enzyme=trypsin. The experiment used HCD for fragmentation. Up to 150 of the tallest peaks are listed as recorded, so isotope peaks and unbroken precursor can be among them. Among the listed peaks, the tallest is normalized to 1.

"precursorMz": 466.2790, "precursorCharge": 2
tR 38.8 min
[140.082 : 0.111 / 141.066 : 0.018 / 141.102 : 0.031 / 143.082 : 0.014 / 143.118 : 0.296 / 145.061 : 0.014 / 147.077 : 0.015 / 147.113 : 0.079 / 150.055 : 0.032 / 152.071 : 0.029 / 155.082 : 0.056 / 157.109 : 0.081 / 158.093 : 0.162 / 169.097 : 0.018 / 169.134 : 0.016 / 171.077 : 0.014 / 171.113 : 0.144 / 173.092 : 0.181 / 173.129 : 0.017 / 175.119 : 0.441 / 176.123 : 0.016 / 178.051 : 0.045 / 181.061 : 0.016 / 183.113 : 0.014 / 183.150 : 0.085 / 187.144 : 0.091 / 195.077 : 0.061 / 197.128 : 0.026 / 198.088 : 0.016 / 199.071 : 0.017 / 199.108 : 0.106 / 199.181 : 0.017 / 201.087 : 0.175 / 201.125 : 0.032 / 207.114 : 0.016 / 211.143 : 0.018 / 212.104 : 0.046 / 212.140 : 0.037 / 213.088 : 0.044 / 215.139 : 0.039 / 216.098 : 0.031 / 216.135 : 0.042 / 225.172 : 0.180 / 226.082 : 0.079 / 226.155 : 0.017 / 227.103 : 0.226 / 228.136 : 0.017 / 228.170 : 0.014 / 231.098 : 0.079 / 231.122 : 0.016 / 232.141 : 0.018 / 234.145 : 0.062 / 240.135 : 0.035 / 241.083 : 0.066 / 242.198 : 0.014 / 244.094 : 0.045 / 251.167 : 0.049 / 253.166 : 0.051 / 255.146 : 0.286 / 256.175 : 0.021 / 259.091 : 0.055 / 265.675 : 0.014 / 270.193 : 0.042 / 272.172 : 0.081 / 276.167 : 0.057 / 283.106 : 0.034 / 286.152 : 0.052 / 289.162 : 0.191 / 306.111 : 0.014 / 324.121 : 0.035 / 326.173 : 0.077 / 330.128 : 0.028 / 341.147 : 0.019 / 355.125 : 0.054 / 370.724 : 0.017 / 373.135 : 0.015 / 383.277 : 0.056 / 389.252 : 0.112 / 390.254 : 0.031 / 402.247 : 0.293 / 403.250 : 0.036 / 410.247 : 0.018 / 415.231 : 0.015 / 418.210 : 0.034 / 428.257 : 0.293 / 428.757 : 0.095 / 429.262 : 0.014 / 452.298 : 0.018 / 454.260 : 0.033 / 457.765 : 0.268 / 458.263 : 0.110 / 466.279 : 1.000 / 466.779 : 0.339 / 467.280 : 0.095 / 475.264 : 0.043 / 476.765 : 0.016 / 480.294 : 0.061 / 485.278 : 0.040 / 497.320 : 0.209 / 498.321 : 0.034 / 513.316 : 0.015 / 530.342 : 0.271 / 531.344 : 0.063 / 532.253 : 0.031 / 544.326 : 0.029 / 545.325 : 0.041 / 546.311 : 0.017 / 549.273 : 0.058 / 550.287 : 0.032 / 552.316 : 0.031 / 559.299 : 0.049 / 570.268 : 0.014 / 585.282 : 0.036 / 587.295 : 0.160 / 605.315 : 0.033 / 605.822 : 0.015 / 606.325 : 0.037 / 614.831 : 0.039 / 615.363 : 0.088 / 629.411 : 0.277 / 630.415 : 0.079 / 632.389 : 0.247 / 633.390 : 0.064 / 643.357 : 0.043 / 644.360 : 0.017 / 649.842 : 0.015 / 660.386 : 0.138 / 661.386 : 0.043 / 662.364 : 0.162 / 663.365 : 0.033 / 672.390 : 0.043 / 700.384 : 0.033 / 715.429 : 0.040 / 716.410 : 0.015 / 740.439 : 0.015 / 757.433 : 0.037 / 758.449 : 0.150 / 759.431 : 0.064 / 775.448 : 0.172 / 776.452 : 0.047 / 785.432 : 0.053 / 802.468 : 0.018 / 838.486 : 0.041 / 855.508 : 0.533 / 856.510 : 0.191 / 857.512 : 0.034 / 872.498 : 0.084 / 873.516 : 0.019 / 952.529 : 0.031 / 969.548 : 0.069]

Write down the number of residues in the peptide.
7 amino acid residues.

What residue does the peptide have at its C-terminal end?
It is arginine (R).

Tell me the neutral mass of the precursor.
Neutral mass: 930.543 Da; formula: (m/z − 1.00728) × 2.

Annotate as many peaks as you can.
157.11: y1-H2O+ | 158.09: y1-NH3+ | 175.12: y1+ | 176.12: y1+ M+1 | 242.20: a2+ | 253.17: b2-NH3+ | 270.19: b2+ | 383.28: b3+ | 402.25: y3+ | 403.25: y3+ M+1 | 457.77: p-NH3++ | 458.26: p-NH3++ M+1 | 466.28: p++ | 466.78: p++ M+1 | 467.28: p++ M+2 | 532.25: y4-NH3+ | 549.27: y4+ | 662.36: y5+ | 663.37: y5+ M+1 | 757.43: b6+ | 775.45: y6+ | 776.45: y6+ M+1

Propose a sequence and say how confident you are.
RLIM(ox)NIR
Chance of being right: 95%
Likely interfering peptide: VAEENPEVKLGGR, 3+, precursor 466.58. Ions: 171.11: b2+ | 232.14: y2+ | 289.16: y3+ | 530.34: y5+ | 629.41: y6+ | 758.45: y7+ | 855.51: y8+ | 969.55: y9+